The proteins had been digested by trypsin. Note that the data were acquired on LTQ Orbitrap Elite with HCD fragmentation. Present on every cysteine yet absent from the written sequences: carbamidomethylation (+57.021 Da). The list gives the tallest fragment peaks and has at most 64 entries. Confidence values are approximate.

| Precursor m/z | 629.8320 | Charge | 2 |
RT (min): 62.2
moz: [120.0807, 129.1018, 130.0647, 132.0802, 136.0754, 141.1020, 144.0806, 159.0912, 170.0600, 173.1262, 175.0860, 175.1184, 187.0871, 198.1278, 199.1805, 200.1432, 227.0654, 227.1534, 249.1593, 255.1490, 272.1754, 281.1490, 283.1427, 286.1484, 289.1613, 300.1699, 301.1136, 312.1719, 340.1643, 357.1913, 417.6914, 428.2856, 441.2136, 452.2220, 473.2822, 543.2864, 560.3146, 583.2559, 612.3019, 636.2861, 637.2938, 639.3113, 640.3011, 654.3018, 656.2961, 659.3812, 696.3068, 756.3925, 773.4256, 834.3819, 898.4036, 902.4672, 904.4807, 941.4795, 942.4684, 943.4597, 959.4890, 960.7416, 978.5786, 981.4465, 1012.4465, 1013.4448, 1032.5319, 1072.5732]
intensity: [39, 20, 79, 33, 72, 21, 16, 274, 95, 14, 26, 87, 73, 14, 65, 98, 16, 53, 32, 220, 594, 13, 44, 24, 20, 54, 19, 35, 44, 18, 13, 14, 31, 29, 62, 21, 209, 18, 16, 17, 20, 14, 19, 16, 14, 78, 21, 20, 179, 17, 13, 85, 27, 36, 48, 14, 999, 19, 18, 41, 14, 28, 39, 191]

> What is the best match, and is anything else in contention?
WIGENVSGLQR (confidence 0.99)

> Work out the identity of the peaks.
Imm-W	159.09
y1	175.12
a2	272.18
y2-17	286.15
b2	300.17
GEN internal	301.11
b3	357.19
y4	473.28
y5-17	543.29
y5	560.31
b5-17	583.26
y6	659.38
y7-17	756.39
y7	773.43
y8	902.47
y9-18	941.48
y9-17	942.47
y9	959.49
y10	1072.57

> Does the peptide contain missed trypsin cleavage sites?
Count: 0.

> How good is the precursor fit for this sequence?
Theory gives m/z 629.8306; the error is then +2.3 ppm.

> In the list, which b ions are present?
b2 and b3.

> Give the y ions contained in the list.
y1, y4, y5, y6, y7, y8, y9 and y10.